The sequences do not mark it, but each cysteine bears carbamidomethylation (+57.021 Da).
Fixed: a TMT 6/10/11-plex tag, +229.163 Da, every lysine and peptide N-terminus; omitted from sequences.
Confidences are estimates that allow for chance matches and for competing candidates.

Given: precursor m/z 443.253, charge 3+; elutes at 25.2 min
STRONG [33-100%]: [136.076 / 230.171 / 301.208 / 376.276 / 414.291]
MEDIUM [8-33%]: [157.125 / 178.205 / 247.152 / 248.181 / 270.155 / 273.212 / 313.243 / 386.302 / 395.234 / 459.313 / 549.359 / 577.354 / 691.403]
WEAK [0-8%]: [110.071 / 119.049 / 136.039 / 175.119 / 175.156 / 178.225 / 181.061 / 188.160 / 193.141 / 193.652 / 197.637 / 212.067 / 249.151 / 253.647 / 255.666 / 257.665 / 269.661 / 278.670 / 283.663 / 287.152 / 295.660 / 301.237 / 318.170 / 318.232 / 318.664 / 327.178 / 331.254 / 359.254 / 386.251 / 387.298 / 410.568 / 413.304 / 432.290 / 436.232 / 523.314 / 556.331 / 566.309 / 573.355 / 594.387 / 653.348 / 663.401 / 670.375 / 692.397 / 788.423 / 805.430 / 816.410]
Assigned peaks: 301.208 = b1; 414.291 = b2; 230.171 = intact tag; 136.076 = Imm-Y; 376.276 = y1; 577.354 = b3; 273.212 = a1; 386.302 = a2; 691.403 = b4; 459.313 = y2-CH4SO; 549.359 = a3; 788.423 = b5-NH3; 573.355 = y3-CH4SO; 523.314 = y2; 663.401 = a4; 253.647 = y2-NH3++; 805.430 = b5; 359.254 = y1-NH3
Assignment: AIYNNM(+15.99)K (prob. 0.99)
Modifications: oxidation on M6 | Elemental formula: C53[13C]8H100N12[15N]2O16S | Explained intensity: 70% | Order not fixed by the main ion series: none

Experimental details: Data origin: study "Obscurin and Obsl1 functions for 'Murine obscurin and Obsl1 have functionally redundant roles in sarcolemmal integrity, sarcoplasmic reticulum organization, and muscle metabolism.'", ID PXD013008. The sample was sourced from Mus musculus. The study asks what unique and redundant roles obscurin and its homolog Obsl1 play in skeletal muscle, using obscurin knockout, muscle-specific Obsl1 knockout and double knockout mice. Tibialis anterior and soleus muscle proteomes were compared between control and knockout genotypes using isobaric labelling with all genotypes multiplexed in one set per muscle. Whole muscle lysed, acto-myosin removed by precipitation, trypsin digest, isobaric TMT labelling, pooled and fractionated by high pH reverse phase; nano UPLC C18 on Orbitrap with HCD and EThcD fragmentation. Enzymatic digestion was performed using trypsin. Fragment spectra were generated by HCD and measured on LTQ Orbitrap Elite.